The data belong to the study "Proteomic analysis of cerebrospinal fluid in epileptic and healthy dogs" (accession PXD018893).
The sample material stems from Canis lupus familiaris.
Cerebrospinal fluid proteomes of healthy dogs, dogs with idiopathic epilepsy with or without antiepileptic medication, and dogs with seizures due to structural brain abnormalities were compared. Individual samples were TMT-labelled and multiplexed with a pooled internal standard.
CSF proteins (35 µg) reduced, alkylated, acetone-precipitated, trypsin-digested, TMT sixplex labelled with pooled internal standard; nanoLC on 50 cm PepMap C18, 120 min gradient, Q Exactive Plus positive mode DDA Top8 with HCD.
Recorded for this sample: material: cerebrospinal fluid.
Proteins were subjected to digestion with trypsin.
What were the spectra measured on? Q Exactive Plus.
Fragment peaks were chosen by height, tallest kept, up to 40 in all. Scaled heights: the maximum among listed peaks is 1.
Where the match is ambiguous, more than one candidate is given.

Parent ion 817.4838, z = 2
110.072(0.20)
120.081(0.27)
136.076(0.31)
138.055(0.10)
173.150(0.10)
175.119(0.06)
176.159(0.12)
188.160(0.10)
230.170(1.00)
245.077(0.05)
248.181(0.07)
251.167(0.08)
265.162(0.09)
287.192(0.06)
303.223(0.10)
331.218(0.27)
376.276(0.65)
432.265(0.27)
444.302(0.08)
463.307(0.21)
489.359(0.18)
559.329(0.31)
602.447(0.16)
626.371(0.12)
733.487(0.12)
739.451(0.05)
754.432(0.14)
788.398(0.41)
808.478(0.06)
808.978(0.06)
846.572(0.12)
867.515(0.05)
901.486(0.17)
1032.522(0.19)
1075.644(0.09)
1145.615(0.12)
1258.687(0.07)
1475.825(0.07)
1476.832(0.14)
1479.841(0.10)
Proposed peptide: (tmt)-TLDNDIMLIK(tmt)
Confidence: medium
Alternatives: (tmt)-TIDNDIMLIK(tmt) - very low
The I/L forms fit the peaks equally well.
Observed mass: 1632.953 Da
Peaks accounted for (first sequence):
tag ion 230.170
y1 376.276
b5 788.398
b3 559.329
b1 331.218
b7 1032.522
y2 489.359
b6 901.486
y3 602.447
y5 846.572
y4 733.487
b8 1145.615
a1 303.223
y7 1075.644
b2 444.302
b9 1258.687
prec-NH3 2+ 808.978
prec-H2O 2+ 808.478